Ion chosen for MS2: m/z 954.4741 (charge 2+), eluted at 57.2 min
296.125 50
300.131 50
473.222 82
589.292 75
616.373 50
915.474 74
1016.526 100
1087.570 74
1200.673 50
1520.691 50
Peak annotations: 616.373 -> y5 | 915.474 -> y8 | 1016.526 -> y9 | 1087.570 -> y10 | 1520.691 -> b14
Proposed sequence: QFVDMSLATSPDEVLQK
Match confidence: fairly confident
Mods: none
Molecular formula: C83H134N20O29S
Explained intensity: 53%
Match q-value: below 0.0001
From protein: Trehalase (Treh, Q9JLT2)
Species: Mus musculus
Measured neutral mass: 1906.934 Da
Stretches of unproven order: Q1-L7, S10-D12, E13-V14, L15-K17

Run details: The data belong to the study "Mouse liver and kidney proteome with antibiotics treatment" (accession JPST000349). Biological source: Mus musculus. Enzyme used for proteolysis: trypsin. MS instrument: TripleTOF 5600.